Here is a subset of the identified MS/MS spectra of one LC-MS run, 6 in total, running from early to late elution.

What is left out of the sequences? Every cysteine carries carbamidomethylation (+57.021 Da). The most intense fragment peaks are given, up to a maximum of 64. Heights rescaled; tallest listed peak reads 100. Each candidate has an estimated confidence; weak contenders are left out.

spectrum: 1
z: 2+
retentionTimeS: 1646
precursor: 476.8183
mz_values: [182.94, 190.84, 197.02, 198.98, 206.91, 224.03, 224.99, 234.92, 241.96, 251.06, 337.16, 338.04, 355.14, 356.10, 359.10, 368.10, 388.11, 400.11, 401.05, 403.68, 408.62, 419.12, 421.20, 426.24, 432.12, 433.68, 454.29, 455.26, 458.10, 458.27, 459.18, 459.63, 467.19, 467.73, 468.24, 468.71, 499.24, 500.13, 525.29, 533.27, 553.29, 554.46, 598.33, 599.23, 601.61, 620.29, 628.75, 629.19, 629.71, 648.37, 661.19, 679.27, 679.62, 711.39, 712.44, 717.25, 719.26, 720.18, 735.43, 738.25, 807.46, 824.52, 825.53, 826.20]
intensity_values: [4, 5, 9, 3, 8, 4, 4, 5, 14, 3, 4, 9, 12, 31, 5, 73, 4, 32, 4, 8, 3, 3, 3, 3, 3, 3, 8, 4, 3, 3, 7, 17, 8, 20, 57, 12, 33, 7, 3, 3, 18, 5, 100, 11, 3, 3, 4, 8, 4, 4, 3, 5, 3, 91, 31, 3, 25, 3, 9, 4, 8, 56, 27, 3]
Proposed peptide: KIIVVPQR [very strong, 98%]
Formula: C44H81N13O10
Theoretical neutral mass: 951.6229 Da
Cleavages seen: 5 of 7
Neutral mass: 951.622 Da
Order taken from the database: P6-R8
Marked peaks:
mz,ion
224.03,b2-H2O
337.16,b3-H2O
338.04,b3-NH3
355.14,b3
356.10,y6²⁺
400.11,y3
401.05,y3 M+1
426.24,a4
454.29,b4
468.24,precursor-H2O²⁺
499.24,y4
500.13,y4 M+1
553.29,b5
554.46,b5 M+1
598.33,y5
599.23,y5 M+1
711.39,y6
712.44,y6 M+1
807.46,y7-NH3
824.52,y7
825.53,y7 M+1

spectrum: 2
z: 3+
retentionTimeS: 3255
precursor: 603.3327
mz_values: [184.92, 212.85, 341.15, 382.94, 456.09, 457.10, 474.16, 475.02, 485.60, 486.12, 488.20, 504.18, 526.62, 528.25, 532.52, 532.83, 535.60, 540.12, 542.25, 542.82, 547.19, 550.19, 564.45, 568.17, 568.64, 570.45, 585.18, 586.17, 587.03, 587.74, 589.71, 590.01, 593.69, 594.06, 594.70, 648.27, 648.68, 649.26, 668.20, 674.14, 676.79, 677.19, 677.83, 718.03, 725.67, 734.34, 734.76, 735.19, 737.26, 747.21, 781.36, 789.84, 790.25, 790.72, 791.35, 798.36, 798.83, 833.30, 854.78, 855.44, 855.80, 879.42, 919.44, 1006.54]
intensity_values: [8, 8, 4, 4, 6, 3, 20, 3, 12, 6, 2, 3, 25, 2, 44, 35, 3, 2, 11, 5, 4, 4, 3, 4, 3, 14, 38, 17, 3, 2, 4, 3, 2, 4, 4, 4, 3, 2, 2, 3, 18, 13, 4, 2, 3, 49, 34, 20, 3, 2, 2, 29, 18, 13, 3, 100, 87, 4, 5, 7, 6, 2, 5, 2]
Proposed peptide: VLQDGVILHSQACLVR [very strong, 99%]
Formula: C78H134N24O23S
Theoretical neutral mass: 1806.9774 Da
Cleavages seen: 8 of 15
Neutral mass: 1806.976 Da
Order taken from the database: G5-I7, S10-A12, C13-R16
Marked peaks:
mz,ion
341.15,b3
485.60,y8²⁺
532.83,y14³⁺
542.25,y9²⁺
547.19,y4
570.45,y15³⁺
676.79,y12²⁺
734.34,y13²⁺
789.84,y14-H2O²⁺ or y14-NH3²⁺
798.36,y14²⁺
833.30,y7

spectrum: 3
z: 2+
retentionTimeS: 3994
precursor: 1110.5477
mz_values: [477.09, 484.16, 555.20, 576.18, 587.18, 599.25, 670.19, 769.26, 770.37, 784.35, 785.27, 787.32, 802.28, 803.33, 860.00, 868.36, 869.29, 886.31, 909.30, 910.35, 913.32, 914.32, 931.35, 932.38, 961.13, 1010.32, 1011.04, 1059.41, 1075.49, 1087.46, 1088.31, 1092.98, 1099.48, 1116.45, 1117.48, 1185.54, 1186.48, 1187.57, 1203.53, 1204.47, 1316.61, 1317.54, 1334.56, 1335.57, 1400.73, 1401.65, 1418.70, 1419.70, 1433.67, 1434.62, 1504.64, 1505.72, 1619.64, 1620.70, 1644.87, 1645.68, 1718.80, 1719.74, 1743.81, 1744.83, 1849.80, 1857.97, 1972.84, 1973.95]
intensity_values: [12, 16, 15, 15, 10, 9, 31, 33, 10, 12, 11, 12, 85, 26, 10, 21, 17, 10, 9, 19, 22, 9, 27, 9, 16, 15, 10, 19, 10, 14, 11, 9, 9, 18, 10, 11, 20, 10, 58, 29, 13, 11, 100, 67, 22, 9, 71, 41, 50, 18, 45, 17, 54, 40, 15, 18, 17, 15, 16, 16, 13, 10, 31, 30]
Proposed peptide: VTVAMVDAVMSGKEPEVNDTK [very strong, 99%]
Formula: C93H158N24O34S2
Theoretical neutral mass: 2219.0814 Da
Cleavages seen: 17 of 20
Neutral mass: 2219.081 Da
Order taken from the database: V1-T2, P15-E16, T20-K21
Marked peaks:
mz,ion
477.09,y4
484.16,b5-H2O
576.18,y5
769.26,b8-H2O
770.37,b8-H2O M+1
784.35,y7-H2O
787.32,b8
802.28,y7
803.33,y7 M+1
860.00,y16²⁺
868.36,b9-H2O
886.31,b9
913.32,y8-H2O
931.35,y8
932.38,y8 M+1
961.13,y18²⁺
1010.32,y19²⁺
1059.41,y9
1099.48,y10-NH3
1116.45,y10
1117.48,y10 M+1
1185.54,y11-H2O
1186.48,y11-NH3
1187.57,y11-NH3 M+1
1203.53,y11
1204.47,y11 M+1
1316.61,y12-H2O
1334.56,y12
1335.57,y12 M+1
1418.70,b14
1419.70,b14 M+1
1433.67,y13
1434.62,y13 M+1
1504.64,y14
1505.72,y14 M+1
1619.64,y15
1620.70,y15 M+1
1718.80,y16
1719.74,y16 M+1
1743.81,b17
1744.83,b17 M+1
1849.80,y17
1857.97,b18
1972.84,b19
1973.95,b19 M+1

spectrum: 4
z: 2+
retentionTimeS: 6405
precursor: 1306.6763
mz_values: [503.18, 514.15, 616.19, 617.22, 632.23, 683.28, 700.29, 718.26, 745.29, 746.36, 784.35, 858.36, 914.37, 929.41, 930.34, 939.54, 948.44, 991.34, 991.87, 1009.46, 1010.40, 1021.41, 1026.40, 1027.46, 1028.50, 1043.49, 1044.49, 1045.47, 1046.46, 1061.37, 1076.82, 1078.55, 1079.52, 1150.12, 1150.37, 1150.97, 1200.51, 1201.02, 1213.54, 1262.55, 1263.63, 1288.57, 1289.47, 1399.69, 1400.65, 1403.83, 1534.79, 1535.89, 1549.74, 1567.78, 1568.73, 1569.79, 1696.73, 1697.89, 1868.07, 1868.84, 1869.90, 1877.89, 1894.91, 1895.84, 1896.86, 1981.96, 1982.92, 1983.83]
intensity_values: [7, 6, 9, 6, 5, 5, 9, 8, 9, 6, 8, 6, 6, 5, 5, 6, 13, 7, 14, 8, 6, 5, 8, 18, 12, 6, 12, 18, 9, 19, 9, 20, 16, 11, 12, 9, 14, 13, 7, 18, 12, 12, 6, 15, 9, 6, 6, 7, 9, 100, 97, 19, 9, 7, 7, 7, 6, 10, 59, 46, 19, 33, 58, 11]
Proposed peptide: LVTFGISPTEPATGYGYIEIGDALK [very strong, 99%]
Formula: C121H186N26O38
Theoretical neutral mass: 2611.3421 Da
Cleavages seen: 14 of 24
Source protein: mannose-1-phosphate guanylyltransferase (HLI17_26455, A0A7Y2R9R7)
Neutral mass: 2611.338 Da
Order taken from the database: L1-V2, G5-I6, P8-T9, P11-A12, T13-Y15, G21-K25
Marked peaks:
mz,ion
503.18,y5
616.19,y6
700.29,b7-H2O or y13²⁺
718.26,b7
745.29,y7
746.36,y7 M+1
784.35,y15²⁺
858.36,y8
948.44,y18²⁺
991.34,y19²⁺
1021.41,y9
1027.46,b10-H2O
1028.50,b10-H2O M+1
1045.47,b10
1046.46,b10 M+1
1076.82,y21²⁺
1078.55,y10
1079.52,y10 M+1
1150.37,y22²⁺
1200.51,y23²⁺
1213.54,b12
1399.69,y13
1400.65,y13 M+1
1534.79,b15
1535.89,b15 M+1
1549.74,y15-H2O
1567.78,y15
1568.73,y15 M+1
1696.73,y16
1697.89,y16 M+1
1868.07,b18
1877.89,y18-NH3
1894.91,y18
1895.84,y18 M+1
1981.96,y19

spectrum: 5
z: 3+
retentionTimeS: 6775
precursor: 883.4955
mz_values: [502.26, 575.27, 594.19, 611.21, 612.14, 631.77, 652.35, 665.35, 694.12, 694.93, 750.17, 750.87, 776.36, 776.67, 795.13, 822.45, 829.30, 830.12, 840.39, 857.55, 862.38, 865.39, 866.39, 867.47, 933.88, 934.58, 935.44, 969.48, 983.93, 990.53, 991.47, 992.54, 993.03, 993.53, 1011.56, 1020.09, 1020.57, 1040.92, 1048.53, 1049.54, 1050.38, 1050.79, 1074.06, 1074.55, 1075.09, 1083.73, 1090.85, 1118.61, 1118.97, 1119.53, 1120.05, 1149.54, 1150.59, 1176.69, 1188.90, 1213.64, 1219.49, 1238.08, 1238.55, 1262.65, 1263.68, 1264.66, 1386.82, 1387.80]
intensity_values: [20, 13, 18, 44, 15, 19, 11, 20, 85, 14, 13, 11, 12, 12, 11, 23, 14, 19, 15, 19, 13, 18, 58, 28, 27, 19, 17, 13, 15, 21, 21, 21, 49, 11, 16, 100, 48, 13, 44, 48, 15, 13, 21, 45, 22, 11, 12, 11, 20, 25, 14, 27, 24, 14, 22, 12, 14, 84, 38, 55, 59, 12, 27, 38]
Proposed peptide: LAAQNIPNIDVLPIQGINVYDIVR [strong, 90%]
Formula: C120H198N32O35
Theoretical neutral mass: 2647.4697 Da
Cleavages seen: 11 of 23
Neutral mass: 2647.465 Da
Order taken from the database: L1-I6, P7-N8, D10-V11, P13-I14, I17-V19, D21-V23
Marked peaks:
mz,ion
502.26,y4
611.21,b6
612.14,b6 M+1
631.77,b12²⁺
665.35,y5
694.12,y12²⁺
750.87,y13²⁺
822.45,b8
857.55,y15²⁺
991.47,y8
993.03,b19²⁺
1048.53,y9
1074.55,b20²⁺
1149.54,b11
1150.59,b11 M+1
1176.69,y10
1238.08,b23²⁺
1262.65,b12
1386.82,y12

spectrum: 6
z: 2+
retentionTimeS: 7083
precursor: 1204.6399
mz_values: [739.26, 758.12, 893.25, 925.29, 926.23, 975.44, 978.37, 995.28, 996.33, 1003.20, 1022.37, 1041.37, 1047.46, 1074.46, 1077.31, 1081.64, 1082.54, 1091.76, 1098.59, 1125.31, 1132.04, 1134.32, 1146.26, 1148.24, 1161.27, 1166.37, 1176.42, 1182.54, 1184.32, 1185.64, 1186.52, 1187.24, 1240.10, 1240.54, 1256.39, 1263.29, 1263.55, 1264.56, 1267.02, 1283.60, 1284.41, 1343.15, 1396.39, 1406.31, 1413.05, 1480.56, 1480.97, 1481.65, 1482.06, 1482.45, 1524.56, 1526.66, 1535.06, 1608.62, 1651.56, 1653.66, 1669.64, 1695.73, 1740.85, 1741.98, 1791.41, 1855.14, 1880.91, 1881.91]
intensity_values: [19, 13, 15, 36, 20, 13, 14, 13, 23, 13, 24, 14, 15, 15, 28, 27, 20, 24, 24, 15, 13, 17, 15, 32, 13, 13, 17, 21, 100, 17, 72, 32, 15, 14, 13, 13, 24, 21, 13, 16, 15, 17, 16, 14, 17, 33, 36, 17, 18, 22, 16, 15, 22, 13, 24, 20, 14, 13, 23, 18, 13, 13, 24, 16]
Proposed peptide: VLATGLTVQELVSTAWASASTFR [strong, 90%]
Formula: C108H174N28O34
Theoretical neutral mass: 2407.2747 Da
Cleavages seen: 8 of 22
Neutral mass: 2407.265 Da
Order taken from the database: V1-L2, A3-V8, Q9-L11, S13-T14, S18-R23
Marked peaks:
mz,ion
739.26,y7
925.29,y8
926.23,y8 M+1
978.37,y9-H2O
996.33,y9
1098.59,y21²⁺
1166.37,y11-H2O
1184.32,y11
1283.60,y12
1284.41,y12 M+1
1653.66,y15
1669.64,b16
1740.85,b17
1741.98,b17 M+1
1880.91,b19-H2O
1881.91,b19-H2O M+1

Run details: organism=Rhizobium cf. leguminosarum. Experimental condition: material: whole cell lysate; treatment: sulfoquinovose. Protease: trypsin. Measured on LTQ Orbitrap Elite (CID). The fragment scans are low resolution (about ±0.5 m/z).